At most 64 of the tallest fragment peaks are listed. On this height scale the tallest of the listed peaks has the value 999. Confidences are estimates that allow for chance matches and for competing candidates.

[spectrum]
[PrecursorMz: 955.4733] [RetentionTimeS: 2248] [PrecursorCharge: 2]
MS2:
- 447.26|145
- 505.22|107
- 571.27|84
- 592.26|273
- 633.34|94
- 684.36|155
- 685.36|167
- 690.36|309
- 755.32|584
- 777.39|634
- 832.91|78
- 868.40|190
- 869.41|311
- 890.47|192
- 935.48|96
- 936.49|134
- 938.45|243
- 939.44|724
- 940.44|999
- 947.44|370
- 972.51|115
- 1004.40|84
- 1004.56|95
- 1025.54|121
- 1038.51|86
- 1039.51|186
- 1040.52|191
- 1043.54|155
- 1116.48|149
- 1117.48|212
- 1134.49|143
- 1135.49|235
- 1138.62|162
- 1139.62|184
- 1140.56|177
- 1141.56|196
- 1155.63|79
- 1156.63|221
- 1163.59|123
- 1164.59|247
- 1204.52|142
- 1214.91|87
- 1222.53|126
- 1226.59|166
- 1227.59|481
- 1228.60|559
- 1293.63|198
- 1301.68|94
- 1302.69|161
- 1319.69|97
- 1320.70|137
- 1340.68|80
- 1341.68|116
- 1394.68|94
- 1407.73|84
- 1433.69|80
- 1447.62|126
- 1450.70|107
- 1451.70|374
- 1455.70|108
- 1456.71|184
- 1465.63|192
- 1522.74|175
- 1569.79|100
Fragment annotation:
  505.22 y4
  592.26 y5 +S
  755.32 y6 +Y
  868.40 y7 +I
  939.44 y8 +A
  1038.51 y9 +V
  1226.59 y11 +ST
  571.27 b6
  684.36 b7 +I
  1155.63 b12
Possible identities: {"AAAELDISTVAIYSNEDK": 0.90}
Molecular formula: C82H132N20O32 | Calculated monoisotopic mass: 1908.9317 Da | Explained intensity: 19% | Backbone bonds with an ion: 8 of 17 | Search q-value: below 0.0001 | Source protein: Pyruvate carboxylase (pycA, A0A0H3JRU9) | Protein positions: 22-39 | Stretches of unproven order: A1-D6, S8-T9, N15-K18

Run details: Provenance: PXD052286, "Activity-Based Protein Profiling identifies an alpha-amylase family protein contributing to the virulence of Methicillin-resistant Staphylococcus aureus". This one is from Staphylococcus aureus. Activity-based protein profiling was used to find active retaining glycosidases in methicillin-resistant Staphylococcus aureus as possible drug targets. Live USA300 JE2 cells were labelled with a cocktail of three biotinylated glycosidase probes or with DMSO vehicle, in three biological replicates, and the probe-bound proteins were enriched on streptavidin and identified by LC-MS/MS. Candidate enzymes were then tested by CRISPRi silencing for growth, biofilm formation and virulence. Sample conditions: strain: USA300 JE2; material: cells; medium: tryptic soy agar with 100 mM MgCl2; time: 24 h growth; extract: streptavidin enrichment of probe-labelled proteins. The digestion used trypsin. The fragmentation method was CID, and the measurements were made on LTQ Orbitrap.